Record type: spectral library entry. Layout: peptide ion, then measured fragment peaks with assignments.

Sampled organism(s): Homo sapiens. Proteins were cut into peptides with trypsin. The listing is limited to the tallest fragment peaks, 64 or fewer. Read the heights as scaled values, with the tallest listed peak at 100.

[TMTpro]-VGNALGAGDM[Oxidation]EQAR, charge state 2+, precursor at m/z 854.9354
[101.0711,4] immonium Q; [110.0716,8]; [112.0869,5] immonium R-NH3; [116.0706,3]; [136.0758,4];
[158.0924,8] y(1)-NH3; [173.1564,4]; [175.1189,33] y(1); [229.1299,4] y(2)-NH3; [230.1702,24];
[246.1561,7] y(2); [248.1920,3]; [272.1710,5]; [300.1660,6]; [304.2290,3];
[305.2145,28] cleaved tag; [339.1783,3]; [341.1299,3]; [357.1882,4] y(3)-NH3; [374.2147,20] y(3);
[376.2879,31] a(1); [404.2826,45] b(1); [428.2256,4]; [451.3195,8]; [461.3041,8] b(2);
[485.2466,5] y(4)-H2O; [500.2588,4]; [503.2564,7] y(4); [547.3535,5] a(3); [559.2711,3];
[575.3468,20] b(3); [586.2940,57] y(5)-CH4SO; [618.3897,7] a(4); [629.3008,3]; [646.3840,24] b(4);
[650.2918,8] y(5); [731.4722,5] a(5); [744.9016,3]; [758.3459,3] y(7)-CH4SO; [759.4672,13] b(5);
[788.3931,3]; [816.4891,10] b(6); [822.9331,5] precursor-CH4SO++; [829.3839,3] y(8)-CH4SO; [847.9210,5];
[870.3796,3]; [886.4003,12] y(9)-CH4SO; [887.5263,5] b(7); [999.4890,5] y(10)-CH4SO; [1059.5763,7] b(9);
[1070.5222,5] y(11)-CH4SO; [1184.5634,3] y(12)-CH4SO; [1241.5876,9] y(13)-CH4SO; [1242.5879,31]; [1341.6602,6];
[1416.7025,9]; [1467.7084,3]; [1484.7277,12]; [1485.7283,37]; [1537.7185,3];
[1549.7377,4]; [1559.8279,20]; [1627.8539,3]; [1645.8644,100]
Conf.: 0.99

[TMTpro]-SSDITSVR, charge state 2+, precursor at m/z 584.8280
[102.0554,3]; [110.0716,100]; [112.0872,6] immonium R-NH3; [115.0869,4]; [116.0709,5];
[136.0757,4]; [142.0977,3]; [157.1085,3] y(1)-H2O; [158.0924,12] y(1)-NH3; [173.1496,3];
[175.0869,3]; [175.1190,58] y(1); [187.1076,5]; [197.1033,4]; [209.1397,4];
[222.1573,3]; [225.0982,5]; [230.1702,20]; [237.1345,3]; [257.1608,8] y(2)-NH3;
[274.1873,6] y(2); [305.2145,14] cleaved tag; [344.1928,6] y(3)-NH3; [361.2187,6] y(3); [388.2881,5];
[392.2461,5] b(1); [395.7177,3]; [420.2418,6]; [445.2414,3] y(4)-NH3; [451.3200,13];
[493.2764,3]; [508.3416,3]; [531.3248,4]; [557.3409,4] y(5)-H2O; [565.3629,6];
[575.3513,63] y(5); [594.3053,37] b(3); [606.3054,3]; [622.3007,19]; [670.3636,4];
[676.3957,3]; [690.3792,3] y(6); [693.4194,4]; [707.3896,11] b(4); [735.3847,7];
[777.4133,3] y(7); [790.4276,3] b(5)-H2O; [794.4204,3]; [804.4071,8]; [808.4369,7] b(5);
[822.4167,13]; [842.4083,3]; [877.4592,7] b(6)-H2O; [895.4693,4] b(6); [921.4637,3];
[923.5280,6]; [939.4871,7]; [959.4755,3]; [992.5141,3]; [993.5005,12];
[996.5109,15]; [1008.5156,3]; [1010.5233,27]; [1013.5330,32]
Conf.: 0.99

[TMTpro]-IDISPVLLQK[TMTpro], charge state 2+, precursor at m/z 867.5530
[169.1335,8] internal PV-CO; [173.1496,4]; [175.1110,1]; [197.1288,8] internal PV; [228.2606,2];
[230.1704,37]; [232.1766,3]; [248.1873,3]; [262.1504,4]; [284.1606,7] internal SPV;
[304.2291,3]; [305.2144,39] cleaved tag; [310.2127,10] internal PVL; [358.2176,2]; [369.2477,2];
[388.2856,9]; [390.3036,27] a(1); [395.2979,1]; [397.2448,7] internal ISPV; [405.2052,2];
[408.2313,4]; [418.2985,36] b(1); [423.2946,5] internal PVLL; [451.3198,46] y(1); [510.3248,5];
[512.2682,2]; [533.3255,100] b(2); [551.3524,1] internal PVLLQ; [561.3616,4]; [562.3514,11] y(2)-NH3;
[579.3782,34] y(2); [618.4143,9] a(3); [625.3557,2]; [638.3828,2]; [646.4095,34] b(3);
[651.4220,1]; [692.4623,29] y(3); [705.4498,6] a(4); [715.4304,8] b(4)-H2O; [733.4416,49] b(4);
[772.4978,2]; [805.5475,25] y(4); [812.4416,3]; [812.4745,4]; [830.4938,5] b(5);
[846.5399,4]; [901.5695,10] a(6); [904.6058,2]; [929.5618,27] b(6); [933.5710,1];
[1001.6495,27]; [1014.6415,2]; [1042.6470,26] b(7); [1070.6796,2] y(7)-H2O; [1088.6809,12];
[1155.7095,9]; [1201.7845,6] y(8); [1283.7622,4]; [1316.7898,4]; [1408.7825,2];
[1504.9296,2]; [1573.9298,4]; [1576.9714,6]; [1578.9415,9]
Conf.: 0.99

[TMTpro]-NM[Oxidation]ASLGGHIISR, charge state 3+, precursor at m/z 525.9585
[110.0716,54] immonium H; [112.0872,4] immonium R-NH3; [158.0924,5] y(1)-NH3; [167.0929,8] internal GH-CO; [173.1285,9];
[175.1189,24] y(1); [195.0877,12] internal GH; [199.1805,3]; [223.1553,10]; [224.1140,6];
[234.0986,5]; [245.1244,11] y(2)-NH3; [252.1090,34] internal GGH; [262.1510,17] y(2); [305.2144,5] cleaved tag;
[307.6828,4]; [319.1685,3]; [337.1984,11]; [365.1932,29] internal LGGH; [375.2351,37] y(3);
[391.2623,9] a(1); [418.2525,4]; [419.2575,100] b(1); [450.2823,6]; [452.2254,5];
[474.2995,11]; [478.2773,14]; [488.3191,46] y(4); [501.2926,8]; [502.2947,22] b(2)-CH4SO;
[528.3101,4]; [545.3364,4]; [549.2656,4] b(2)-NH3; [565.3104,6]; [566.2927,80] b(2);
[573.3317,17] b(3)-CH4SO; [609.3347,4] a(3); [615.3373,10]; [625.3270,7]; [625.3780,31] y(5);
[632.3684,7]; [637.3299,13] b(3); [642.3530,23]; [660.3632,21] b(4)-CH4SO; [682.3990,22] y(6);
[696.3664,3] a(4); [706.3516,14] b(4)-H2O; [721.4100,4] y(7)-H2O; [724.3620,19] b(4); [739.4213,86] y(7);
[830.4694,4] b(6)-CH4SO; [852.5051,32] y(8); [887.4905,9] b(7)-CH4SO; [921.5258,3] y(9)-H2O; [939.5373,26] y(9);
[951.4886,4] b(7); [996.5542,3]; [1010.5739,7] y(10); [1024.5497,3] b(8)-CH4SO; [1060.5530,3];
[1089.6665,4]; [1093.6118,5] y(11)-CH4SO; [1263.7303,6]; [1319.7192,8]
Conf.: 0.99